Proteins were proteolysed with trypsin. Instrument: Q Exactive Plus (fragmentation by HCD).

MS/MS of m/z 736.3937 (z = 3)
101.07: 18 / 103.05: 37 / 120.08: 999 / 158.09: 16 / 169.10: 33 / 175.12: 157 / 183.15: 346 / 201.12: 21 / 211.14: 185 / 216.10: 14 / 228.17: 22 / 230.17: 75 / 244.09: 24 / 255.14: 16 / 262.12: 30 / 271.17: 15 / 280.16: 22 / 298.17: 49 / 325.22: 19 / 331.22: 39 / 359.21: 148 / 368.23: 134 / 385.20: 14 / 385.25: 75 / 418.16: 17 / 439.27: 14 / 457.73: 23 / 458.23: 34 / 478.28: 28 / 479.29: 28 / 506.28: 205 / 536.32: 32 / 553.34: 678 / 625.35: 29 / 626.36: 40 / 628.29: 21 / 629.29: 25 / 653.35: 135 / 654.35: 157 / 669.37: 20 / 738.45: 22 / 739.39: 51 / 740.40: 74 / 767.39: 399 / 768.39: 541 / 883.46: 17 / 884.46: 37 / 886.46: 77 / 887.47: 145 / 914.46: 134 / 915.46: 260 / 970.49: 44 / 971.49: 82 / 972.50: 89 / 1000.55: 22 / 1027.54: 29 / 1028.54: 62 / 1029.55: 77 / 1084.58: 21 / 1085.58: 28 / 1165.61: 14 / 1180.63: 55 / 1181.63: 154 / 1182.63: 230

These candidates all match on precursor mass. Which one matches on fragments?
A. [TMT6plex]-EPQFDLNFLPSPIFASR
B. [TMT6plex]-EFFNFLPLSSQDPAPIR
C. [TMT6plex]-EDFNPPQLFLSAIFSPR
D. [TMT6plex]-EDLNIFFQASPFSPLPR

Choice B, [TMT6plex]-EFFNFLPLSSQDPAPIR. Counting the matched b and y ions gives 2 for A, 12 for B, 3 for C and 3 for D.

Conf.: 0.99
Peak assignments:
175.12: y(1)
385.25: y(3)
553.34: y(5)
883.46: y(8)
970.49: y(9)
1180.63: y(11)
359.21: b(1)
506.28: b(2)
653.35: b(3)
767.39: b(4)
914.46: b(5)
1027.54: b(6)
158.09: y(1)-NH3
271.17: y(2)-NH3
368.23: y(3)-NH3
439.27: y(4)-NH3
536.32: y(5)-NH3
331.22: a(1)
478.28: a(2)
625.35: a(3)
739.39: a(4)
886.46: a(5)
169.10: int(PA)
183.15: int(LP-CO)
201.12: int(LS)
211.14: int(LP)
216.10: int(SQ)
244.09: int(QD)
262.12: int(FN)
280.16: int(PLS-H2O)
298.17: int(PLS)
385.20: int(PLSS)
418.16: int(SSQD)
628.29: int(PLSSQD)
101.07: imm. Q
120.08: imm. F
230.17: tag ion